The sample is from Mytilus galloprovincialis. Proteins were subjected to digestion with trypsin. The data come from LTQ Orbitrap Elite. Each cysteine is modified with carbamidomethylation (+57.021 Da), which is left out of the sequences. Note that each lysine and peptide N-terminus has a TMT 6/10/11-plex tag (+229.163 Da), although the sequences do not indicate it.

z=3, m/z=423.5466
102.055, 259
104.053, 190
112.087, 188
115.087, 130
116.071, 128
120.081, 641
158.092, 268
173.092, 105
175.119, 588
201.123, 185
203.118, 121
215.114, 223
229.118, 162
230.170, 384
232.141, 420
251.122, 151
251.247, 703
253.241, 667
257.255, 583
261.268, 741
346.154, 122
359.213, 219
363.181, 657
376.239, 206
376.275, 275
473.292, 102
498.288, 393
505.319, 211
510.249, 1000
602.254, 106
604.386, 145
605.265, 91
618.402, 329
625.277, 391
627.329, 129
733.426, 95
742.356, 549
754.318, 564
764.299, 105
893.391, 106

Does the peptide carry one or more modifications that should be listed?
The answer is no.

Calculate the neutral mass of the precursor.
First m/z − 1.00728, then × 3: 1267.618 Da.

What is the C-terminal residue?
Arginine (R)

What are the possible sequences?
EREDFMGR
Confidence: 99%

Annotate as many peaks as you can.
175.119	y1
232.141	y2
363.181	y3
510.249	y4
625.277	y5
754.318	y6
359.213	b1
158.092	y1-NH3
215.114	y2-NH3
346.154	y3-NH3
893.391	y7-NH3
498.288	b2-NH3
627.329	b3-NH3
742.356	b4-NH3
102.055	immonium E
104.053	immonium M
112.087	immonium R-NH3
120.081	immonium F
230.170	cleaved tag

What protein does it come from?
IF rod domain-containing protein (MGAL_10B045472, A0A8B6FYZ0), residues 246 to 253.

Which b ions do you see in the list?
b1.

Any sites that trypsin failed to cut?
1 missed, following R2.